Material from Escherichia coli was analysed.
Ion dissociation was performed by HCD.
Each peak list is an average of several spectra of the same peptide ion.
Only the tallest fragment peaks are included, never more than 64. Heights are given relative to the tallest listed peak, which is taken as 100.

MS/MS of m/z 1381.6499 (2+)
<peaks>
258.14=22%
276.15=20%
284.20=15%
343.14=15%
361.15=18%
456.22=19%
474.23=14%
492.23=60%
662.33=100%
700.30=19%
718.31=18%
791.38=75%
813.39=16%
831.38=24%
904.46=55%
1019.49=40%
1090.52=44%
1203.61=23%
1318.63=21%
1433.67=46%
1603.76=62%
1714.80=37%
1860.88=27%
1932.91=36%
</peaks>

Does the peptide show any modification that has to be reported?
Yes, modified as follows: carbamidomethylation on C2.

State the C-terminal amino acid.
Lysine, symbol K.

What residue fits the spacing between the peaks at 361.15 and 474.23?
The difference is 113.08, which corresponds to leucine or isoleucine (L/I), residue mass 113.08.

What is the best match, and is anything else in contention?
VC(+57.02)TLEDLAEQGIDDLADIEGLTDEK 99%

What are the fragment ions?
276.15 is y2, 492.23 is y4, 662.33 is y6, 791.38 is y7, 904.46 is y8, 1019.49 is y9, 1090.52 is y10, 1203.61 is y11, 1318.63 is y12, 1433.67 is y13, 1603.76 is y15, 1860.88 is y17, 361.15 is b3, 474.23 is b4, 718.31 is b6, 831.38 is b7, 258.14 is y2-18, 1714.80 is y16-17, 343.14 is b3-18, 456.22 is b4-18, 700.30 is b6-18, 813.39 is b7-18

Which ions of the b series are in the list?
b3, b4, b6 and b7.